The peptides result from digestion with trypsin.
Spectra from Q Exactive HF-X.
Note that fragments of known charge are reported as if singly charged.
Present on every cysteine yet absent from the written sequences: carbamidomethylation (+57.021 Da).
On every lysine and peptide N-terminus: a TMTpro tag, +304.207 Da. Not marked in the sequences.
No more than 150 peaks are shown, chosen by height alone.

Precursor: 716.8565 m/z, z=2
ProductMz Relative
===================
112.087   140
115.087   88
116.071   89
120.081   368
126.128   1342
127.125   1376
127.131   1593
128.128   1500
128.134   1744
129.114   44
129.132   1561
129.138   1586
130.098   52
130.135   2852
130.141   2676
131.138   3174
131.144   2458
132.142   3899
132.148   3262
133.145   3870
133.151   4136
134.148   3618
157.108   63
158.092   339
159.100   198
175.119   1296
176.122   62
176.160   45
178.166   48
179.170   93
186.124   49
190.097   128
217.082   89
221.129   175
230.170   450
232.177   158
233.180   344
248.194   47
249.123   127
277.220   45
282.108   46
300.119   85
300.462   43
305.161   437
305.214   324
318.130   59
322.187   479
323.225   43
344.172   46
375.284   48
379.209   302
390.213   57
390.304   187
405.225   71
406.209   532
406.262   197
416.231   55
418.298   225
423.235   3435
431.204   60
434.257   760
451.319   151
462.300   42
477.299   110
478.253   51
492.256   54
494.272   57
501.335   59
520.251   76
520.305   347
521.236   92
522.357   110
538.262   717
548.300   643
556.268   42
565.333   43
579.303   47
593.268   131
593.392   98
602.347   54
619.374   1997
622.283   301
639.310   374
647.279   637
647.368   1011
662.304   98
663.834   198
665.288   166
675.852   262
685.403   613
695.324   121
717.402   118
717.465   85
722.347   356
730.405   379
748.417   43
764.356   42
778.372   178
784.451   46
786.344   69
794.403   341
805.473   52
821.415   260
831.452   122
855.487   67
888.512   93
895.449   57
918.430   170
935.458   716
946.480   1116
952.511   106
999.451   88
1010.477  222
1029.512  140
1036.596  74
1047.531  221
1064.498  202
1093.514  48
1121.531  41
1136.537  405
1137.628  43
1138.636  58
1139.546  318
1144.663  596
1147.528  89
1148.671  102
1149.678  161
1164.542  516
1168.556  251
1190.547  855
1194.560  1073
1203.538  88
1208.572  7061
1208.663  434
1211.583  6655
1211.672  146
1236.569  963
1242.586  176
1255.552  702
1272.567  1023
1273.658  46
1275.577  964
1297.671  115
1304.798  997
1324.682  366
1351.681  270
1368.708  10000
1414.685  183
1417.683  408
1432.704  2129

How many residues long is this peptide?
9 residues long.

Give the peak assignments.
{"112.087": "imm. R-17", "120.081": "imm. F", "126.128": "reporter ion", "127.125": "reporter ion", "127.131": "reporter ion", "128.128": "reporter ion", "128.134": "reporter ion", "129.114": "imm. R", "129.132": "reporter ion", "129.138": "reporter ion", "130.135": "reporter ion", "130.141": "reporter ion", "131.138": "reporter ion", "131.144": "reporter ion", "132.142": "reporter ion", "132.148": "reporter ion", "133.145": "reporter ion", "133.151": "reporter ion", "134.148": "reporter ion", "157.108": "y1-18", "158.092": "y1-17", "175.119": "y1", "176.122": "y1 13C", "300.119": "internal TDT-18", "305.161": "y2-17", "305.214": "cleaved tag", "318.130": "internal TDT", "322.187": "y2", "405.225": "y3-18", "406.209": "y3-17", "406.262": "a1", "423.235": "y3", "434.257": "b1", "520.251": "y4-18", "520.305": "a2", "521.236": "y4-17", "538.262": "y4", "548.300": "b2", "619.374": "a3", "622.283": "y5-17", "639.310": "y5", "647.368": "b3", "722.347": "y6-64", "730.405": "b4-64", "786.344": "y6", "794.403": "b4", "821.415": "y7-64", "831.452": "b5-64", "895.449": "b5", "935.458": "y8-64", "946.480": "b6-64", "999.451": "y8", "1010.477": "b6", "1047.531": "b7-64", "1093.514": "b7-18", "1432.704": "precursor"}

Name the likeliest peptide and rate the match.
1. ENVM[Oxidation]TDTFR (prob. 0.99)

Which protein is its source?
Methylcrotonoyl-CoA carboxylase subunit alpha, mitochondrial (MCCC1, A0A9F2KUX8), residues 455 to 463.